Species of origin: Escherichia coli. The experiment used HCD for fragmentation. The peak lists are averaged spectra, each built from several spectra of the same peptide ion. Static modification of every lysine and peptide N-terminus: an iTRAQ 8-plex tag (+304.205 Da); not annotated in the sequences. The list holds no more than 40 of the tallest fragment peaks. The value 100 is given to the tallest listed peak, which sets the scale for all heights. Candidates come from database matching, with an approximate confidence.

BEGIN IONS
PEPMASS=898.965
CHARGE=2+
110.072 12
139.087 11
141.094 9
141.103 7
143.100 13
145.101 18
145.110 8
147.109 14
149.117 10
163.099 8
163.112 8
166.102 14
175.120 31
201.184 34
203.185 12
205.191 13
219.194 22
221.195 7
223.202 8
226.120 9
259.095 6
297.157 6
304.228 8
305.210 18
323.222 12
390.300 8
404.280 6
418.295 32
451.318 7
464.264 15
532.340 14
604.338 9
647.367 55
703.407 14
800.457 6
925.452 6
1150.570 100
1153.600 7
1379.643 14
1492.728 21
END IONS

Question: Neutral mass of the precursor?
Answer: 1795.915 Da; that is (m/z − 1.00728) times 2.

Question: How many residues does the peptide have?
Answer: A total of 13 residues.

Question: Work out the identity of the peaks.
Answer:
175.12,y1
464.26,y4
925.45,y8
1150.57,y10
1379.64,y12
418.30,b1
532.34,b2
647.37,b3
390.30,a1
226.12,internal PQ
297.16,internal PQA
305.21,intact tag

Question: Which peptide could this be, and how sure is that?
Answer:
1. LNDPQAFNEAFAR | 99%

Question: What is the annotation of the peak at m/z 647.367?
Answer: The peak at m/z 647.367 belongs to b3, i.e. the first 3 residues (LND), charge 1+.